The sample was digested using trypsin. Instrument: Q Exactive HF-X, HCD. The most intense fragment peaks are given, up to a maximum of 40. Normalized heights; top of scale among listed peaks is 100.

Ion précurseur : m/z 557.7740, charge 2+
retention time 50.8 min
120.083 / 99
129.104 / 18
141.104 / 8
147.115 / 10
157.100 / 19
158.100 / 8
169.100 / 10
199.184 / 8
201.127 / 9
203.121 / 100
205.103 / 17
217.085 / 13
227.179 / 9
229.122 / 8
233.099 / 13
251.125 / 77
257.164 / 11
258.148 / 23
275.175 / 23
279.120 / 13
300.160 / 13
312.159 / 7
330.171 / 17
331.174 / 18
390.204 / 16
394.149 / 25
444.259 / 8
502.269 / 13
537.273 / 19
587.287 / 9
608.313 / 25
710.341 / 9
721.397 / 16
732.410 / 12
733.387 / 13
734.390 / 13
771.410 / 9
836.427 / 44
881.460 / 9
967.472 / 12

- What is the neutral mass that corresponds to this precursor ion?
  1113.533 Da, obtained as 2 × (m/z − 1.00728).

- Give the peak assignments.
  y1 +K (147.12); y2 +Q (275.18); y3 +D (390.20); y4 +F (537.27); y5 +A (608.31); y6 +L (721.40); y7 +D (836.43); y8 +M (967.47); b2 +FM (279.12); b3 +D (394.15); y1-H2O (129.10); y2-H2O (257.16); y2-NH3 (258.15); a2 (251.13); DL-CO internal (201.13); DL internal (229.12); DLA internal (300.16); imm. F (120.08)

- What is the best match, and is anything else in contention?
  FMDLAFDQK
Probability correct: 99%

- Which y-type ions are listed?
  y1, y2, y3, y4, y5, y6, y7 and y8.